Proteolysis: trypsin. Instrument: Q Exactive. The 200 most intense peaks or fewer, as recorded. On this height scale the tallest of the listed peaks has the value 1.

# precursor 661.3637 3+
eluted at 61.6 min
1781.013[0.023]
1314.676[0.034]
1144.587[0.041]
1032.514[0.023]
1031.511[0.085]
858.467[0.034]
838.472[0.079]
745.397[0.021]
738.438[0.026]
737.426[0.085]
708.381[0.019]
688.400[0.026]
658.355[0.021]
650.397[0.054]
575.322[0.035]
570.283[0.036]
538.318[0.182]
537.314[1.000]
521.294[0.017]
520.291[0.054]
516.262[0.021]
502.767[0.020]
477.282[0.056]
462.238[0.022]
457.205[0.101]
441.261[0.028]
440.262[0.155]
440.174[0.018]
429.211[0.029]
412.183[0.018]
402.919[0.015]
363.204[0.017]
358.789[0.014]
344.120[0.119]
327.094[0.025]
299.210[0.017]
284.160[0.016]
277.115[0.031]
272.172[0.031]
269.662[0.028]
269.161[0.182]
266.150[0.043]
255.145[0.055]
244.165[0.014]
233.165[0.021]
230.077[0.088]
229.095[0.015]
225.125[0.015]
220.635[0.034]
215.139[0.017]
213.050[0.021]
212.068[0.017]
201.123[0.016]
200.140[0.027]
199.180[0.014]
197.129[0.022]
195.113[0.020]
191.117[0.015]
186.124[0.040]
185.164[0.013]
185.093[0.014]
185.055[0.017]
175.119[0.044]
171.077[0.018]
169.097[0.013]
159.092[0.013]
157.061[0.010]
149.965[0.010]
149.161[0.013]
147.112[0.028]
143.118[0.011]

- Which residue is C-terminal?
  Arginine, i.e. R.

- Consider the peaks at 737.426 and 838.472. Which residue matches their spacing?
  Observed difference: 101.046. Matching residue: threonine (T). Residue mass: 101.048.

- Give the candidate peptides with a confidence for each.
  DNNLLGKFELTSIPPAPR
ID confidence: 0.99
Other contenders: nothing close

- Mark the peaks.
  PA internal at 169.097, y1 at 175.119, GK internal at 186.124, PP internal at 195.113, LT-H2O internal at 197.129, SI internal at 201.123, b2-H2O at 212.068, b2-NH3 at 213.050, LT internal at 215.139, y4^2 at 220.635, NN internal at 229.095, b2 at 230.077, y2-NH3 at 255.145, PPA internal at 266.150, y5^2 at 269.161, y5^2 13C at 269.662, y2 at 272.172, LGK internal at 299.210, b3-NH3 at 327.094, b3 at 344.120, PPAP internal at 363.204, a4 at 429.211, b4-NH3 at 440.174, y4 at 440.262, y4 13C at 441.261, b4 at 457.205, GKFE internal at 462.238, b9^2 at 516.262, y5-NH3 at 520.291, y5-NH3 13C at 521.294, y5 at 537.314, y5 13C at 538.318, b5 at 570.283, y6 at 650.397, y7 at 737.426, y8 at 838.472, b9 at 1031.511, b9 13C at 1032.514, b12-H2O at 1314.676